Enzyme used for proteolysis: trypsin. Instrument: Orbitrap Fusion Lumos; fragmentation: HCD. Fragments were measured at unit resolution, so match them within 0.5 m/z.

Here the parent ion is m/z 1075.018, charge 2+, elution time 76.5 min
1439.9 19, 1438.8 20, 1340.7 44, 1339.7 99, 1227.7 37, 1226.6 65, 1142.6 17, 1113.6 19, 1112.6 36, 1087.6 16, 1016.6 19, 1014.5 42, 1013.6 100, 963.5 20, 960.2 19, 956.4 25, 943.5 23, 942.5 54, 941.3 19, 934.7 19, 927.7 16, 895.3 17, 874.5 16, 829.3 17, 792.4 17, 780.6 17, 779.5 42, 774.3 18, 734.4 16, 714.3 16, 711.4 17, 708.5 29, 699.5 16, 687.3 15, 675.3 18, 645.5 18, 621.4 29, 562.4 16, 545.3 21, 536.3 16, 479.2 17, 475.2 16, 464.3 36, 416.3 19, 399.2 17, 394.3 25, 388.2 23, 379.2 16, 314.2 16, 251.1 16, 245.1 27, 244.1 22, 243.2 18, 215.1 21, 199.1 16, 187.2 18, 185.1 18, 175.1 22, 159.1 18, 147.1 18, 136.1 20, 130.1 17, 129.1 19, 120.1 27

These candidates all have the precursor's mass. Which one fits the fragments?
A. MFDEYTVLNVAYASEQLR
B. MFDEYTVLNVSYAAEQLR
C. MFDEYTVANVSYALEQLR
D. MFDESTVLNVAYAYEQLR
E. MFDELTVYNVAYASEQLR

MFDESTVLNVAYAYEQLR, candidate D.

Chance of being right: 0.99
Ion assignments: 1013.6 y8, 1339.7 y11, 1226.6 y10, 942.5 y7, 1340.7 y11 iso1, 779.5 y6, 1014.5 y8 iso1, 1227.7 y10 iso1, 1112.6 y9, 708.5 y5, 120.1 immonium F, 394.3 b3, 943.5 y7 iso1, 175.1 y1, 545.3 y4, 136.1 immonium Y, 1438.8 y12, 1113.6 y9 iso1, 1439.9 y12 iso1, 416.3 y3, 780.6 y6 iso1, 711.4 b6, 792.4 b7-18, 251.1 a2